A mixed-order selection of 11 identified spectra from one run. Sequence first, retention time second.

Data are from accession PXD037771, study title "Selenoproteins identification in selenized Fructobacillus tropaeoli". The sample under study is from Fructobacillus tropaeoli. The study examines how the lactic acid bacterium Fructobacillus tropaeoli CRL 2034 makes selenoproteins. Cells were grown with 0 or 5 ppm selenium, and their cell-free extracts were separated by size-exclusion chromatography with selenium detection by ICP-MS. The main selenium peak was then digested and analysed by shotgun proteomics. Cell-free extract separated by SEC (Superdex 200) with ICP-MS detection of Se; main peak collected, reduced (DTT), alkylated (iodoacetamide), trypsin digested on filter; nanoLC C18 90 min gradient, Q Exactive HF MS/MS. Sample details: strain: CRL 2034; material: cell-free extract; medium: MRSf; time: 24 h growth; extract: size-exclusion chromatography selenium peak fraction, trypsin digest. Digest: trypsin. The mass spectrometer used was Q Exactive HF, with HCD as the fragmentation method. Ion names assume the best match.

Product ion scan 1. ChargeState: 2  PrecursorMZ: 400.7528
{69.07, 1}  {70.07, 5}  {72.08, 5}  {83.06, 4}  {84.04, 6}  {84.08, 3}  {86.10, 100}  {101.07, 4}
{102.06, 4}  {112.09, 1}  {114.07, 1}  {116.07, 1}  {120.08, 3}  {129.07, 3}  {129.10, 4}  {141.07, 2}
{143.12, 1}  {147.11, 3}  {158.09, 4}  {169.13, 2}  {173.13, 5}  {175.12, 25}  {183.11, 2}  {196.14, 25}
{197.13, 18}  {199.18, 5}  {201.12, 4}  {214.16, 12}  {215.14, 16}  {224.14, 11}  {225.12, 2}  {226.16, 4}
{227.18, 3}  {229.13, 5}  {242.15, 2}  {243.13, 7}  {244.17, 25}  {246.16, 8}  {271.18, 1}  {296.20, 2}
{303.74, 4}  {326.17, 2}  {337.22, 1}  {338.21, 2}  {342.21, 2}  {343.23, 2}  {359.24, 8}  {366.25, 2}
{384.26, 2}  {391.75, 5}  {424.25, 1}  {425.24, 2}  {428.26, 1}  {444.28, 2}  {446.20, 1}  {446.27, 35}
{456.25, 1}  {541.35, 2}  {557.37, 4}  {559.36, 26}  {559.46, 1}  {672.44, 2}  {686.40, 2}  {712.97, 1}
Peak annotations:
m/z 84.04: immonium Q-NH3
m/z 86.10: immonium L/I
m/z 101.07: a1
m/z 112.09: immonium R-NH3
m/z 158.09: y1-NH3
m/z 173.13: int. LS-CO
m/z 175.12: y1
m/z 183.11: int. LS-H2O
m/z 199.18: int. LL-CO
m/z 201.12: int. LS
m/z 214.16: a2
m/z 224.14: b2-H2O
m/z 225.12: b2-NH3
m/z 227.18: int. LL
m/z 229.13: y2-NH3
m/z 242.15: b2
m/z 246.16: y2
m/z 271.18: y5-H2O^2+
m/z 337.22: b3-H2O
m/z 338.21: b3-NH3
m/z 342.21: y3-NH3
m/z 359.24: y3
m/z 391.75: p-H2O^2+
m/z 424.25: b4-H2O
m/z 425.24: b4-NH3
m/z 428.26: y4-H2O
m/z 446.27: y4
m/z 541.35: y5-H2O
m/z 559.36: y5
m/z 672.44: y6
Match: QLLSIAR
Estimated confidence: 0.99
Close rivals: none close
Eluted at 41.6 min

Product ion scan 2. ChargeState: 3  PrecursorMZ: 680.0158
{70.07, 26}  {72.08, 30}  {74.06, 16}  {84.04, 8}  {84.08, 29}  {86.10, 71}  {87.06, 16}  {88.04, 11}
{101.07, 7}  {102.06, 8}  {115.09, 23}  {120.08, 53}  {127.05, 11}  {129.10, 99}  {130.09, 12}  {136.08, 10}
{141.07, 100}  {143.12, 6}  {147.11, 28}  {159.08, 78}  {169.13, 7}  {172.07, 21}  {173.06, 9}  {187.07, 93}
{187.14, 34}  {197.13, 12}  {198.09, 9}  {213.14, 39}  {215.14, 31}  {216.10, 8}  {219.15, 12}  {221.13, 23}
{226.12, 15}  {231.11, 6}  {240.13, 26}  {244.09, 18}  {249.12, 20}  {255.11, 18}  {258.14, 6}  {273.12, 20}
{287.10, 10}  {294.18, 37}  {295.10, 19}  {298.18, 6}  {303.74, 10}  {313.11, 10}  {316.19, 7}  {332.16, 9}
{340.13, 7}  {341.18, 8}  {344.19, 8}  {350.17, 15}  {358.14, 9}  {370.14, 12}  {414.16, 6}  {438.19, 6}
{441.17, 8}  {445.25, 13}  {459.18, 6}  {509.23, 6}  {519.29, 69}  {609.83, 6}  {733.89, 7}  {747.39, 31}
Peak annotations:
m/z 70.07: immonium P
m/z 74.06: y1^2+
m/z 84.04: immonium E-H2O
m/z 84.08: immonium K-NH3
m/z 86.10: immonium L/I
m/z 87.06: immonium N
m/z 88.04: immonium D
m/z 101.07: immonium Q
m/z 102.06: immonium E
m/z 120.08: immonium F
m/z 129.10: y1-H2O
m/z 130.09: y1-NH3
m/z 147.11: y1
m/z 159.08: a2
m/z 172.07: int. GN
m/z 173.06: int. DG
m/z 187.07: b2
m/z 187.14: int. TL-CO
m/z 197.13: int. TL-H2O
m/z 215.14: int. TL
m/z 216.10: a3
m/z 221.13: int. TF-CO
m/z 226.12: int. PQ
m/z 231.11: int. TF-H2O
m/z 240.13: int. EK-H2O
m/z 244.09: b3
m/z 249.12: int. TF
m/z 255.11: int. GNT-H2O
m/z 258.14: int. EK
m/z 273.12: int. GNT
m/z 287.10: int. DGN
m/z 294.18: y2
m/z 298.18: int. TLT-H2O
m/z 316.19: int. TLT
m/z 332.16: int. TFT-H2O
m/z 340.13: b4-H2O
m/z 350.17: int. TFT
m/z 358.14: b4
m/z 441.17: b5-H2O
m/z 459.18: b5
m/z 519.29: y4
m/z 609.83: y10^2+
m/z 733.89: y12^2+
m/z 747.39: y6
Match: ADGNTLTFTLEKPMPQFK
Estimated confidence: 0.99
Close rivals: none close
Eluted at 53.4 min

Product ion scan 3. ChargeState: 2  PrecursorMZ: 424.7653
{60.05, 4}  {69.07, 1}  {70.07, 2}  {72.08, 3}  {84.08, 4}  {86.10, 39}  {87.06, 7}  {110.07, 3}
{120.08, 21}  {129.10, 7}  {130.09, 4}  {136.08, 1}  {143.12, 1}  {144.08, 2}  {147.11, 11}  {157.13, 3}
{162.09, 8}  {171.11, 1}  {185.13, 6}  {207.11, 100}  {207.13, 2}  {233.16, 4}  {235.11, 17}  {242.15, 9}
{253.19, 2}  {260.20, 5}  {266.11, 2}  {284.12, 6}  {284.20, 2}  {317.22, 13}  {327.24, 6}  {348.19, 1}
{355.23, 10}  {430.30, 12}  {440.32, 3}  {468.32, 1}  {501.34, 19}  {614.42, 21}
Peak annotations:
m/z 60.05: a1
m/z 84.08: immonium K-NH3
m/z 86.10: immonium L/I
m/z 120.08: immonium F
m/z 129.10: y1-H2O
m/z 130.09: y1-NH3
m/z 143.12: int. LG-CO
m/z 147.11: y1
m/z 157.13: int. IA-CO
m/z 171.11: int. LG
m/z 185.13: int. IA
m/z 207.11: a2
m/z 235.11: b2
m/z 242.15: int. ALG
m/z 260.20: y2
m/z 284.20: int. LGL
m/z 317.22: y3
m/z 348.19: b3
m/z 355.23: int. IALG
m/z 430.30: y4
m/z 501.34: y5
m/z 614.42: y6
Match: SFIALGLK
Estimated confidence: 0.99
Close rivals: none close
Eluted at 53.3 min

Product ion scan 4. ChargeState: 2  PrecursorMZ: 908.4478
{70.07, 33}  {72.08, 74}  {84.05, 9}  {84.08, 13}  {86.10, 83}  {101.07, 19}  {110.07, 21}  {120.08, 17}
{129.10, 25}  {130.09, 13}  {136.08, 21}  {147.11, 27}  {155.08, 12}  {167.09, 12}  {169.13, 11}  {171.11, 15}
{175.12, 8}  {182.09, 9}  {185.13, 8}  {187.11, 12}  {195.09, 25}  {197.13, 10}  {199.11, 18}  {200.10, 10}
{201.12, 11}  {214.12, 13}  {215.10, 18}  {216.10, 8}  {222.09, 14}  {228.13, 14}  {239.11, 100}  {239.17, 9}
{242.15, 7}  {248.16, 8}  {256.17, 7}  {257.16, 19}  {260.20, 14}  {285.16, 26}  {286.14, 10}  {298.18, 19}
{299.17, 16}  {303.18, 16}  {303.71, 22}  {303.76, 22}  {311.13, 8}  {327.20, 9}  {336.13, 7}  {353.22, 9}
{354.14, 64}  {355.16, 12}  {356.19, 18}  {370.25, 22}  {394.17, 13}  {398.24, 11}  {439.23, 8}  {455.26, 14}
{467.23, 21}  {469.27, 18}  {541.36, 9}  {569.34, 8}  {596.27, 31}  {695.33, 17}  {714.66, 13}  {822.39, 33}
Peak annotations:
m/z 70.07: immonium P
m/z 72.08: immonium V
m/z 84.05: immonium E-H2O
m/z 86.10: immonium L/I
m/z 101.07: immonium Q
m/z 110.07: immonium H
m/z 136.08: immonium Y
m/z 175.12: y1
m/z 200.10: int. AQ
m/z 239.11: b2
m/z 336.13: b3-H2O
m/z 354.14: b3
m/z 467.23: b4
m/z 596.27: b5
m/z 695.33: b6
m/z 822.39: y7
Match: THDLEVWLPAQGMYR
Estimated confidence: 0.99
Close rivals: none close
Further peaks fit a co-eluting peptide: LAGGVAVINVGAATETELK, 2+, precursor 907.01. Ions: y1 147.11, b2 185.13, b3 242.15, y2 260.20, b4 299.17, b5 398.24, b6 469.27
Eluted at 55.8 min

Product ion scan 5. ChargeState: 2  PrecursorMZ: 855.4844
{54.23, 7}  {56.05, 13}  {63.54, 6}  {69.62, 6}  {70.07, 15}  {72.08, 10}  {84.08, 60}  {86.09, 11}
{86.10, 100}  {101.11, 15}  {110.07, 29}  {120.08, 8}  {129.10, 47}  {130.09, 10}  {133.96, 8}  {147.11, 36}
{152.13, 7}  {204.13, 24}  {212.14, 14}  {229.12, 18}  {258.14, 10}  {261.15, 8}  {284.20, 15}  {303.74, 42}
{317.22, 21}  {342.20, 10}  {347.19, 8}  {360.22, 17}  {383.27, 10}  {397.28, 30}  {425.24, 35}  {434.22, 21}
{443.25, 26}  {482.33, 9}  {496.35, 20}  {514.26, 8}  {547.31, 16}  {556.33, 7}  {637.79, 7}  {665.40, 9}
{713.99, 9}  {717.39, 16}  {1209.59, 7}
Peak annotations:
m/z 70.07: immonium P
m/z 72.08: immonium V
m/z 84.08: immonium K-NH3
m/z 86.10: immonium L/I
m/z 101.11: immonium K
m/z 110.07: immonium H
m/z 129.10: y1-H2O
m/z 130.09: y1-NH3
m/z 147.11: y1
m/z 204.13: y2
m/z 229.12: b2
m/z 317.22: y3
m/z 342.20: b3
m/z 425.24: b4-H2O
m/z 443.25: b4
m/z 556.33: b5
Match: IDLTLHTAKPGM(+15.99)VIGK
Estimated confidence: 0.98
Close rivals: none close
Eluted at 42.0 min

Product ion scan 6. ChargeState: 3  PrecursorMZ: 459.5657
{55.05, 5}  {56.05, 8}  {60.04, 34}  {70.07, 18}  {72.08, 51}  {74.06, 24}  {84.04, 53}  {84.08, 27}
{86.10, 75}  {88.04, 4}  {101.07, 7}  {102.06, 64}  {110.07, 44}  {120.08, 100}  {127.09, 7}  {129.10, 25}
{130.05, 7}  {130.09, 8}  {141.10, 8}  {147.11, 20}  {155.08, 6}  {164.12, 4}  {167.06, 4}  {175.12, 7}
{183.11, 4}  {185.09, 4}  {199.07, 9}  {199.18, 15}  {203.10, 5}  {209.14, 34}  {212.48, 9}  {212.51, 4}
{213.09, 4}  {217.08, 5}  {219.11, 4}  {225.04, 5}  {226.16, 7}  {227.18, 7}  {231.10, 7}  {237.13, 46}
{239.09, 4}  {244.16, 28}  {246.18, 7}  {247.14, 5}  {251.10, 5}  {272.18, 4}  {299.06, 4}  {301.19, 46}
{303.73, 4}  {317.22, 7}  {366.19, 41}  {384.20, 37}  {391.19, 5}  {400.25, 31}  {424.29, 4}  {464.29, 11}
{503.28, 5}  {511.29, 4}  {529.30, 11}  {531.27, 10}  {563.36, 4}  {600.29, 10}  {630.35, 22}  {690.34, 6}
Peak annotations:
m/z 60.04: immonium S
m/z 70.07: immonium P
m/z 72.08: immonium V
m/z 74.06: y1^2+
m/z 84.04: immonium E-H2O
m/z 84.08: immonium K-NH3
m/z 102.06: immonium E
m/z 110.07: immonium H
m/z 120.08: immonium F
m/z 127.09: int. GP-CO
m/z 129.10: y1-H2O
m/z 130.09: y1-NH3
m/z 147.11: y1
m/z 155.08: int. GP
m/z 199.07: int. SE-H2O
m/z 203.10: int. ET-CO
m/z 209.14: a2
m/z 213.09: int. ET-H2O
m/z 217.08: int. SE
m/z 226.16: y2-H2O
m/z 231.10: int. ET
m/z 237.13: b2
m/z 244.16: y2
m/z 247.14: int. VF
m/z 301.19: y3
m/z 366.19: b3-H2O
m/z 384.20: b3
m/z 400.25: y4
m/z 503.28: a4
m/z 511.29: y5-H2O
m/z 529.30: y5
m/z 531.27: b4
m/z 600.29: b5-H2O
m/z 630.35: y6
Match: HVFFSETEVGPK
Estimated confidence: 0.99
Close rivals: none close
Eluted at 41.2 min

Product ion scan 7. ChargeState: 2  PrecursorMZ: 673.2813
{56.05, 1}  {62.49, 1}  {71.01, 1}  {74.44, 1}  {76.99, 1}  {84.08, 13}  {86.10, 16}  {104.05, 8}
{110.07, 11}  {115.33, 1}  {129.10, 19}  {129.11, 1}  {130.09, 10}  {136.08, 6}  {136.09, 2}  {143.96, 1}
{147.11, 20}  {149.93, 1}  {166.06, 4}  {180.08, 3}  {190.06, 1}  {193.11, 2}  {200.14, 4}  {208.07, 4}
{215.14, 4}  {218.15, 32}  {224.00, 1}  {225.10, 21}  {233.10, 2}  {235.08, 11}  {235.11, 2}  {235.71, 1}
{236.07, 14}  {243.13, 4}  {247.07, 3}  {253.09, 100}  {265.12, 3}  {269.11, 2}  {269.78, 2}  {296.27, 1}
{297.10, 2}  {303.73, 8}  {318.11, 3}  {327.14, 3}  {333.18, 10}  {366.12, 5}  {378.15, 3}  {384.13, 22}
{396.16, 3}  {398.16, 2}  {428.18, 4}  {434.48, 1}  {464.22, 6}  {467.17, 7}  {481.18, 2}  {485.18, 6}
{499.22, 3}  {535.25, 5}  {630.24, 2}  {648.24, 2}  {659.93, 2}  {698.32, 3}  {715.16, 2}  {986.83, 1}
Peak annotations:
m/z 84.08: immonium K-NH3
m/z 104.05: immonium M
m/z 110.07: immonium H
m/z 129.10: y1-H2O
m/z 130.09: y1-NH3
m/z 136.08: immonium Y
m/z 147.11: y1
m/z 200.14: y2-H2O
m/z 218.15: y2
m/z 225.10: a2
m/z 233.10: int. MT
m/z 235.08: b2-H2O
m/z 235.11: int. YA
m/z 247.07: int. MD
m/z 253.09: b2
m/z 265.12: int. TY
m/z 269.11: int. HM
m/z 318.11: int. AMD
m/z 327.14: int. YY
m/z 333.18: y3
m/z 366.12: b3-H2O
m/z 378.15: int. MTY-H2O
m/z 384.13: b3
m/z 396.16: int. MTY
m/z 428.18: int. TYY
m/z 464.22: y4
m/z 467.17: b4-H2O
m/z 485.18: b4
m/z 499.22: int. TYYA
m/z 535.25: y5
m/z 648.24: b5
m/z 698.32: y6
Match: DHMTYYAMDAK
Estimated confidence: 0.99
Close rivals: none close
Eluted at 35.3 min

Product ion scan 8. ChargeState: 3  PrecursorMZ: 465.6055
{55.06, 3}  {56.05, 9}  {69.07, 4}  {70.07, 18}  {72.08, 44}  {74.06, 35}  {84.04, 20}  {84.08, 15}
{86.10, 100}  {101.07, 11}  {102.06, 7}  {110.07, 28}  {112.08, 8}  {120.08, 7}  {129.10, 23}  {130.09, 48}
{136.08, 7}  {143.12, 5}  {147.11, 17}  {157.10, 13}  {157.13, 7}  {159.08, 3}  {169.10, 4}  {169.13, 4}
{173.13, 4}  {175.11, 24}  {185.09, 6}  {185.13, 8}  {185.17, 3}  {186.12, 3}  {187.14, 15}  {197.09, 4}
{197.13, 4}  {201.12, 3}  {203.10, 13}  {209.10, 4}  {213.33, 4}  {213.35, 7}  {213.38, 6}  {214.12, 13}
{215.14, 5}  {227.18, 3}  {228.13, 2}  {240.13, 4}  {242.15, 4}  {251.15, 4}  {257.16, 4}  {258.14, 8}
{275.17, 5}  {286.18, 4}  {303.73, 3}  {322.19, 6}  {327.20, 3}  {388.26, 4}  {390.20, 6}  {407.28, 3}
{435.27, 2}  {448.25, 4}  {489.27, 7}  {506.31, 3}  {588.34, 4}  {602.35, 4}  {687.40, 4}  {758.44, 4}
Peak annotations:
m/z 72.08: immonium V
m/z 74.06: y1^2+
m/z 84.04: immonium E-H2O
m/z 84.08: immonium K-NH3
m/z 86.10: immonium L/I
m/z 101.07: immonium Q
m/z 102.06: immonium E
m/z 110.07: immonium H
m/z 129.10: y1-H2O
m/z 130.09: y1-NH3
m/z 147.11: y1
m/z 157.13: int. IA-CO
m/z 175.11: a2
m/z 185.09: b2-H2O
m/z 185.13: int. IA
m/z 187.14: int. TI-CO
m/z 197.13: int. TI-H2O
m/z 203.10: b2
m/z 209.10: int. HA
m/z 215.14: int. TI
m/z 242.15: int. IQ
m/z 251.15: int. LH
m/z 257.16: y2-H2O
m/z 258.14: y2-NH3
m/z 275.17: y2
m/z 286.18: int. TIA
m/z 322.19: int. ALH
m/z 388.26: y3
m/z 435.27: int. IALH
m/z 448.25: y8^2+
m/z 588.34: y5
m/z 687.40: y6
m/z 758.44: y7
Match: TTIALHAVAEIQK
Estimated confidence: 0.99
Close rivals: none close
Further peaks fit a co-eluting peptide: VNLLVGADK, 2+, precursor 464.78. Ions: b2 214.12, b3 327.20, y4 390.20, y5 489.27, y6 602.35
Eluted at 41.7 min

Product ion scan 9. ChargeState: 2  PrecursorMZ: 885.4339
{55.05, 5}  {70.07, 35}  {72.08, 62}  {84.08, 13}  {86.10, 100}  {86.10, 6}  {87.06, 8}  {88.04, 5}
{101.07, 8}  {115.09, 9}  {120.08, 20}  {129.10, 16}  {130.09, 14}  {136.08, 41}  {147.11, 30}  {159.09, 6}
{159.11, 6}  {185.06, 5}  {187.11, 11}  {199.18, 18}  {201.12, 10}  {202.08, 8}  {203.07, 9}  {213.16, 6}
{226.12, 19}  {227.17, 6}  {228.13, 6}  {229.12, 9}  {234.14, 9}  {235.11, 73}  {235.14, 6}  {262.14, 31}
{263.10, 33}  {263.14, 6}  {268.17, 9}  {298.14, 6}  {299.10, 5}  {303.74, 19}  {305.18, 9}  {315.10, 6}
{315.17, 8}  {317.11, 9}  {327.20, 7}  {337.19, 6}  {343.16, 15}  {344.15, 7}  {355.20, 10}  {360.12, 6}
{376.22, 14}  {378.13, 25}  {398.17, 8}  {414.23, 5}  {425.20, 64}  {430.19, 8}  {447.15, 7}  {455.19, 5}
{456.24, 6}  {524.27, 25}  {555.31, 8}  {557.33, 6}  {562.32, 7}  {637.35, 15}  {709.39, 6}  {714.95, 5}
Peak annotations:
m/z 72.08: immonium V
m/z 84.08: immonium K-NH3
m/z 86.10: immonium L/I
m/z 87.06: immonium N
m/z 88.04: a1
m/z 120.08: immonium F
m/z 129.10: y1-H2O
m/z 130.09: y1-NH3
m/z 136.08: immonium Y
m/z 147.11: y1
m/z 185.06: int. DS-H2O
m/z 201.12: int. VE-CO
m/z 202.08: int. SN
m/z 203.07: int. DS
m/z 213.16: int. LV
m/z 228.13: int. NL
m/z 229.12: int. VE
m/z 235.11: a2
m/z 262.14: y2
m/z 263.10: b2
m/z 299.10: int. DSN-H2O
m/z 315.17: int. SNL
m/z 317.11: int. DSN
m/z 327.20: int. NLV
m/z 343.16: int. VEN
m/z 360.12: b3-H2O
m/z 378.13: b3
m/z 414.23: int. SNLV
m/z 425.20: y3
m/z 430.19: int. DSNL
m/z 447.15: b4-H2O
m/z 456.24: int. NLVE
m/z 524.27: y4
m/z 637.35: y5
Match: DFDSNLVENVLVYDK
Estimated confidence: 0.99
Close rivals: none close
Eluted at 67.5 min

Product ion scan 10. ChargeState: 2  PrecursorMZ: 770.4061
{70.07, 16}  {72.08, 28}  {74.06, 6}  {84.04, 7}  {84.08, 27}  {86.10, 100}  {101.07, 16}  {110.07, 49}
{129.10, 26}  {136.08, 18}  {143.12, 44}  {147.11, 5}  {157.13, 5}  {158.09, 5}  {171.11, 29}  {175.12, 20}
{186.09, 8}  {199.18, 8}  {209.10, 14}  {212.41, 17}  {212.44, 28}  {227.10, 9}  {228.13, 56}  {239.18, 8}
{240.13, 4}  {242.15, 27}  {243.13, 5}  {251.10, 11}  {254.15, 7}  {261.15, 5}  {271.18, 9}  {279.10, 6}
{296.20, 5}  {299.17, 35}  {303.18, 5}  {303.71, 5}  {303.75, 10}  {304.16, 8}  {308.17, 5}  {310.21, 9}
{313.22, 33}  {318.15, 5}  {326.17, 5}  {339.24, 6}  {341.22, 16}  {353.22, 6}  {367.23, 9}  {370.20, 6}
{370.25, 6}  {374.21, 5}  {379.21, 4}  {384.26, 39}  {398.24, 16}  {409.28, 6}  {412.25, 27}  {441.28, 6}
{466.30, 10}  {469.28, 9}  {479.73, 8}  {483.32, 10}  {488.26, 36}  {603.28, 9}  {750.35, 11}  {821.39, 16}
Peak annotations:
m/z 72.08: immonium V
m/z 86.10: immonium L/I
m/z 110.07: immonium H
m/z 143.12: a2
m/z 158.09: y1-NH3
m/z 171.11: b2
m/z 175.12: y1
m/z 186.09: int. NA
m/z 209.10: int. AH
m/z 228.13: b3
m/z 242.15: int. GLA
m/z 303.18: y3
m/z 313.22: a4
m/z 341.22: b4
m/z 374.21: y4
m/z 379.21: int. AVAH
m/z 384.26: a5
m/z 412.25: b5
m/z 479.73: y9^2+
m/z 488.26: y5
m/z 603.28: y6
m/z 750.35: y7
m/z 821.39: y8
Match: GIGLAVAHAFDNAGAR
Estimated confidence: 0.99
Close rivals: none close
Eluted at 50.0 min

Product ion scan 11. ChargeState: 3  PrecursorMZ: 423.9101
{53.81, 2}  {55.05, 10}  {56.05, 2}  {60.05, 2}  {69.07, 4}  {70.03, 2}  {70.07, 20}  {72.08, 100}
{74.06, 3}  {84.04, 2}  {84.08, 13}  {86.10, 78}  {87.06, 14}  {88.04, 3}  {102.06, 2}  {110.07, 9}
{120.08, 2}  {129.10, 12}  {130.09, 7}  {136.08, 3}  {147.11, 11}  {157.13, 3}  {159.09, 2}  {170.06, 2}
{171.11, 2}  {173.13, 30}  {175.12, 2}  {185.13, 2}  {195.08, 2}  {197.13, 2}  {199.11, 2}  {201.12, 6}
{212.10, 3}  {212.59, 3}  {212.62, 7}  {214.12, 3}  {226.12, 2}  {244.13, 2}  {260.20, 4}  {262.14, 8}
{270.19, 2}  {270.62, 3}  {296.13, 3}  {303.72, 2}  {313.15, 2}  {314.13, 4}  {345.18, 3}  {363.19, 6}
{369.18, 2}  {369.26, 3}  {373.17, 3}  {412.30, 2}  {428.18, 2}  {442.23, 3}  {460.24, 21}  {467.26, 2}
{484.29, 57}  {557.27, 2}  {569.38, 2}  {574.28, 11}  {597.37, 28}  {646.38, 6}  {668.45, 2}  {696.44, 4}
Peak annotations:
m/z 70.07: immonium P
m/z 72.08: immonium V
m/z 74.06: y1^2+
m/z 84.08: immonium K-NH3
m/z 86.10: immonium L/I
m/z 87.06: immonium N
m/z 88.04: immonium D
m/z 129.10: y1-H2O
m/z 130.09: y1-NH3
m/z 147.11: y1
m/z 171.11: int. PT-CO
m/z 199.11: int. PT
m/z 212.10: int. NP
m/z 214.12: int. VN
m/z 244.13: y2-H2O
m/z 262.14: y2
m/z 270.19: b2
m/z 296.13: int. PTD-H2O
m/z 313.15: int. NPT
m/z 314.13: int. PTD
m/z 345.18: y3-H2O
m/z 363.19: y3
m/z 369.26: b3
m/z 428.18: int. NPTD
m/z 442.23: y4-H2O
m/z 460.24: y4
m/z 467.26: b4-NH3
m/z 484.29: b4
m/z 569.38: a5
m/z 574.28: y5
m/z 597.37: b5
m/z 696.44: b6
Match: RLVDIVNPTDK
Estimated confidence: 0.99
Close rivals: none close
Eluted at 41.9 min